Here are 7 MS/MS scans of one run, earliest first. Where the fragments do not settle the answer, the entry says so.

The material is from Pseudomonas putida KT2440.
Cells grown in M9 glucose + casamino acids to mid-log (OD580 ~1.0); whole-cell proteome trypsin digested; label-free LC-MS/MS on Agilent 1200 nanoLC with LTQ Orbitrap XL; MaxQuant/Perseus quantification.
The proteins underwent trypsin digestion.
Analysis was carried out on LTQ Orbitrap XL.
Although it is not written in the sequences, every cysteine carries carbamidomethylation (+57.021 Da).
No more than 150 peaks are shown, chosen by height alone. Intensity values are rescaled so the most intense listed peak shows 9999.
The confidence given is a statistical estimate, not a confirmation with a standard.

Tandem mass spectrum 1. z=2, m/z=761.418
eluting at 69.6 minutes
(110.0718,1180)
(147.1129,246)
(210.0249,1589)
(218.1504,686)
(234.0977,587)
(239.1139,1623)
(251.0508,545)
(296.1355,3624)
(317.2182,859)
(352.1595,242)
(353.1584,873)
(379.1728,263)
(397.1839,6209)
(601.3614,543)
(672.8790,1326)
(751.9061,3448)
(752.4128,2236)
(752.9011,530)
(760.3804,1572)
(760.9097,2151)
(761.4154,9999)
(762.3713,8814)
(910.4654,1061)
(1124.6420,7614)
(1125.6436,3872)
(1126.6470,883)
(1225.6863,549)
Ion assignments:
147.1129 → y1
218.1504 → y2
317.2182 → y3
601.3614 → y6
1124.6420 → y12
1225.6863 → y13
296.1355 → b3
397.1839 → b4
672.8790 → y14-H2O++
379.1728 → b4-H2O
751.9061 → parent-H2O++
760.9097 → parent++
239.1139 → internal-TH
110.0718 → immonium H
752.4128 → parent-H2O++ isotope
761.4154 → parent++ isotope
1125.6436 → y12 isotope
1126.6470 → y12 2nd isotope
Best hit: GTHTPNAAAVNAVVAK at M+1
ID confidence: 45%
Also possible: GTHTPNAAAVGQVVAK at M+1 [40%]

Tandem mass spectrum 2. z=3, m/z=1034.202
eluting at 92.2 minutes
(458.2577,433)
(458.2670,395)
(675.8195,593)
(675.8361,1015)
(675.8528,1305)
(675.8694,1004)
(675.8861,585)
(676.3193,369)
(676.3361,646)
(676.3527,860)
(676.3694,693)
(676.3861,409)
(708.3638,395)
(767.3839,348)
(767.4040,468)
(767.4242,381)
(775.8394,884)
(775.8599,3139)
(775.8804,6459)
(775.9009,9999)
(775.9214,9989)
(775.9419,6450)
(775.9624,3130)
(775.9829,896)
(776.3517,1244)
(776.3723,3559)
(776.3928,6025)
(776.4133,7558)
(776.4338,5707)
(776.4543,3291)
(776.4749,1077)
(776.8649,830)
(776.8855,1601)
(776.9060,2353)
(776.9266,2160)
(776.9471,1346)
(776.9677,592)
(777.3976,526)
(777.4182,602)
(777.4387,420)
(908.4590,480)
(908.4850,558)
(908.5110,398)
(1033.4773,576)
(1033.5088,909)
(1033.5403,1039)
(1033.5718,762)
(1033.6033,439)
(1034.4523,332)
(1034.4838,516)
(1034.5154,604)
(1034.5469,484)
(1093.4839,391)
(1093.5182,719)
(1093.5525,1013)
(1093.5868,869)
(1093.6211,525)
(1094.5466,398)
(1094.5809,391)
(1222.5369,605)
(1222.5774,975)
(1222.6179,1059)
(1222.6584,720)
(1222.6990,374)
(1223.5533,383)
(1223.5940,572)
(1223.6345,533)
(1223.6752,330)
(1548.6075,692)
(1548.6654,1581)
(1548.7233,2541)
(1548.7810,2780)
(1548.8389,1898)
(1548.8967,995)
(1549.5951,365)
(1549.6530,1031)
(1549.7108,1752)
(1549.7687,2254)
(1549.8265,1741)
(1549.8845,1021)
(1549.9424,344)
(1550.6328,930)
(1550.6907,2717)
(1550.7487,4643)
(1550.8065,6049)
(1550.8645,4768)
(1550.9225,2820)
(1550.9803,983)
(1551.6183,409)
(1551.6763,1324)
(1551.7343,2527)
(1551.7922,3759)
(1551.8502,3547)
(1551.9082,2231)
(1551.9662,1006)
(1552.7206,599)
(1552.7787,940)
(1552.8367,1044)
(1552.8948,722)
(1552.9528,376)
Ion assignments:
1548.8389 → y13
1222.5774 → b11
675.8195 → b12++
1550.6907 → b14
775.8599 → b14++
Best hit: FDNARVVDFSAQAELMVNRLFASWLAK at M+2
ID confidence: 55%

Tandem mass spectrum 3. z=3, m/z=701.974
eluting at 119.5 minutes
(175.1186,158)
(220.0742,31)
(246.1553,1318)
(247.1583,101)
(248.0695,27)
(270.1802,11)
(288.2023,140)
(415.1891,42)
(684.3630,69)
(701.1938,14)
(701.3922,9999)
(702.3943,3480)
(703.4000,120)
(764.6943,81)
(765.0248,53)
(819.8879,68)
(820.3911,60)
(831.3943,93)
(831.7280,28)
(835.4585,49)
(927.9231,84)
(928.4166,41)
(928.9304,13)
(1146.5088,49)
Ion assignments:
175.1186 → y1
288.2023 → y2
819.8879 → y16++
927.9231 → y18++
248.0695 → b2
415.1891 → y7-H2O++
220.0742 → a2
820.3911 → y16++ isotope
928.4166 → y18++ isotope
Best hit: CSSEGAGGLHGLEEEGEDIR at M+2
ID confidence: 90%
Protein match: ADP-ribose pyrophosphatase (nudF, Q88DA8) | Order not fixed by the main ion series: C1-S2, S3-E4, G5-D18

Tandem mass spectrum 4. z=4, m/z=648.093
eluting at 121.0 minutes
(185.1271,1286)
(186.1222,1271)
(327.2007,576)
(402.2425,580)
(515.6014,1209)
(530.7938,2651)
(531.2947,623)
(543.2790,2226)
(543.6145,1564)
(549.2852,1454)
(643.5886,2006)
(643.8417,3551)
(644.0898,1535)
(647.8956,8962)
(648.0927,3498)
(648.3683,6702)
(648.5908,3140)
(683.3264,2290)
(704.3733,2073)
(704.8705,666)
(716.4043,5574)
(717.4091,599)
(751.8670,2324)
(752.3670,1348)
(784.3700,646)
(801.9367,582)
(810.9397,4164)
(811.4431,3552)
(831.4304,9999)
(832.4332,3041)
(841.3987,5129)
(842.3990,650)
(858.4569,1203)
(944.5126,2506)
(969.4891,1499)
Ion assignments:
402.2425 → y4
716.4043 → y8
831.4304 → y9
944.5126 → y10
810.9397 → y16++
683.3264 → b5
784.3700 → b6
841.3987 → b7
969.4891 → b8
704.3733 → b12++
515.6014 → b13+++
549.2852 → b14+++
801.9367 → y16-H2O++
643.5886 → parent-H2O++++
643.8417 → parent-NH3++++
648.0927 → parent++++
185.1271 → internal-LA
186.1222 → internal-GK
644.0898 → parent-NH3++++ isotope
704.8705 → b12++ isotope
717.4091 → y8 isotope
811.4431 → y16++ isotope
832.4332 → y9 isotope
842.3990 → b7 isotope
Best hit: WRNPETGKPELVHTLN(+0.98)GSGLAVGR
ID confidence: 90%
Protein match: Serine--tRNA ligase (serS, Q88FT2) | Order not fixed by the main ion series: W1-E5, P9-V12, G17-L20, A21-R24

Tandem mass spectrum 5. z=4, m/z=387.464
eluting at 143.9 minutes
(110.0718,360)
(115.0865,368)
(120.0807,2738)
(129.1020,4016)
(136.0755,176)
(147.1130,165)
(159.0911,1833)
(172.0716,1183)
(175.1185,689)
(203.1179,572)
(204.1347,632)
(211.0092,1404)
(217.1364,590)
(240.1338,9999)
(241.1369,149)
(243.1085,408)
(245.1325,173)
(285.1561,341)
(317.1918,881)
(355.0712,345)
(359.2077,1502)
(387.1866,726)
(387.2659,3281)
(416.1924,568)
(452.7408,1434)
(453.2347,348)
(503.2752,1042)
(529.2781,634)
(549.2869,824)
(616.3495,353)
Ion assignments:
147.1130 → y1
204.1347 → y2
549.2869 → y5
452.7408 → y9++
245.1325 → b2
416.1924 → b4
529.2781 → b5
129.1020 → y1-H2O
217.1364 → a2
110.0718 → immonium H
Best hit: MLGNLIGNALHHAGK at M+1
ID confidence: 99%
Protein match: histidine kinase (envZ, Q88R86) | Order not fixed by the main ion series: M1-L2, G3-N4, G7-L10, H11-A13

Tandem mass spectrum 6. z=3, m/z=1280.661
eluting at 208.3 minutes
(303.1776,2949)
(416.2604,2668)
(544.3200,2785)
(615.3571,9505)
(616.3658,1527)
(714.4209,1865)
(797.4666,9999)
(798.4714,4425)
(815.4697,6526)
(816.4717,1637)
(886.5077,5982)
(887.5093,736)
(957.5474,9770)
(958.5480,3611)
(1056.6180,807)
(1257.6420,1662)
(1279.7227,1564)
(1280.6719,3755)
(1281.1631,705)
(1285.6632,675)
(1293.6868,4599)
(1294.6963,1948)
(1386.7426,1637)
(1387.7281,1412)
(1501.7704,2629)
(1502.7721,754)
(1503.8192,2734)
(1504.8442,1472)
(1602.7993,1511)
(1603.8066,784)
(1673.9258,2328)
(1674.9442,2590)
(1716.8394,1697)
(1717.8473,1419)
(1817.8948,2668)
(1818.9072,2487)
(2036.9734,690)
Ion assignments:
303.1776 → y2
416.2604 → y3
544.3200 → y4
615.3571 → y5
714.4209 → y6
815.4697 → y7
886.5077 → y8
957.5474 → y9
1056.6180 → y10
1285.6632 → y12
1386.7426 → y13
1501.7704 → y14
1602.7993 → y15
1716.8394 → y16
1817.8948 → y17
797.4666 → b7
1293.6868 → b13
1503.8192 → b15
1673.9258 → b17
616.3658 → y5 isotope
798.4714 → b7 isotope
816.4717 → y7 isotope
887.5093 → y8 isotope
958.5480 → y9 isotope
1294.6963 → b13 isotope
1502.7721 → y14 isotope
1603.8066 → y15 isotope
1717.8473 → y16 isotope
1818.9072 → y17 isotope
Best hit: KIWVGNVPVGGDAPIAVQSMTNTDTNDVAATVAQIQR at M+3
ID confidence: 98%
Protein match: 4-hydroxy-3-methylbut-2-en-1-yl diphosphate synthase (flavodoxin) (ispG, Q88PJ7) | Order not fixed by the main ion series: K1-V7, P8-A13, P14-I15, A16-V17, Q18-M20, N26-D27, Q36-R37

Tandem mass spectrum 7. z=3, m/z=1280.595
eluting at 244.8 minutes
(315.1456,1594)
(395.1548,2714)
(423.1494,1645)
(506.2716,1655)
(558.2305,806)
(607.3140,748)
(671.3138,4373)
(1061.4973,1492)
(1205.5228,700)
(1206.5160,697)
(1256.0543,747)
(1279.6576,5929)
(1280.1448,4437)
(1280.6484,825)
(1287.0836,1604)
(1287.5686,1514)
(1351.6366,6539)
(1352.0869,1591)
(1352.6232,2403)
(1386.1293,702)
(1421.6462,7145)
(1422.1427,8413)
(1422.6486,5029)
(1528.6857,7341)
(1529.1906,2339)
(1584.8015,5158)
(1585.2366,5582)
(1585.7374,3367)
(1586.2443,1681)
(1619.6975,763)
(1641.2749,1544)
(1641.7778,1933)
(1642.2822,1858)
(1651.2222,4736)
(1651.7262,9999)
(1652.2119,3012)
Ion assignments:
607.3140 → y5
1061.4973 → y19++
1386.1293 → y24++
1421.6462 → y25++
1619.6975 → b13
1422.1427 → y25++ isotope
1422.6486 → y25++ 2nd isotope
Best hit: EEWQVLNVANFECVPERDGTN(+0.98)SDGCVIINFAQK
ID confidence: 20%
Also possible: EEWQVLNVANFECVPERDGTN(+0.98)SDGCVILNFAQK [20%]